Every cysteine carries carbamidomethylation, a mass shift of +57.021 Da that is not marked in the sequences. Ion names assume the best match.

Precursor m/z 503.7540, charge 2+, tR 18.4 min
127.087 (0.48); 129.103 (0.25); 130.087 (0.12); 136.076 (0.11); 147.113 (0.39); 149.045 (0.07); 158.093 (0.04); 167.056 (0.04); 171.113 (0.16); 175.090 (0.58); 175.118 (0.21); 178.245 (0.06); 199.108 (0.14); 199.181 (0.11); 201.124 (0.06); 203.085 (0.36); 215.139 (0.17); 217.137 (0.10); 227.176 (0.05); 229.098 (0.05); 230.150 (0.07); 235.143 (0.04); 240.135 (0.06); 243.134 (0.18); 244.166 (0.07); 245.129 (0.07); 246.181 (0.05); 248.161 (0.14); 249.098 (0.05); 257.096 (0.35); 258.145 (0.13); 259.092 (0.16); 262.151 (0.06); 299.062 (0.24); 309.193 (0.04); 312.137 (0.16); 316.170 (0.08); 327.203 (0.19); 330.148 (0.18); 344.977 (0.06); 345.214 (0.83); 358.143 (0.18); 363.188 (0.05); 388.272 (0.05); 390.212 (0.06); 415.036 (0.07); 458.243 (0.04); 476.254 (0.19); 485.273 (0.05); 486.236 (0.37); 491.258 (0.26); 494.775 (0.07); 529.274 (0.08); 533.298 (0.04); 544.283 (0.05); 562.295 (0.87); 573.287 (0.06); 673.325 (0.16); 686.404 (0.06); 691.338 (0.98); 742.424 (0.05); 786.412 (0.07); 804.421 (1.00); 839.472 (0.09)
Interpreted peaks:
175.118: y1+
262.151: y2+
390.212: y3+
491.258: y4+
562.295: y5+
691.338: y6+
804.421: y7+
203.085: b2+
316.170: b3+
158.093: y1-NH3+
544.283: y5-H2O+
673.325: y6-H2O+
786.412: y7-H2O+
175.090: a2+
215.139: int. LE-CO
243.134: int. LE
Proposed peptide: AMLEATQSR
Conf.: 99%
Modifications: none
Chemical formula: C40H71N13O15S
Calculated monoisotopic mass: 1005.4913 Da
Precursor mass error: +2.1 ppm
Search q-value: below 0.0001

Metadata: The sample is from Moorella thermoacetica ATCC 39073. Sample conditions: strain: ATCC 39073. Protease used: trypsin. Fragmentation by HCD; spectra measured on Orbitrap Fusion Lumos.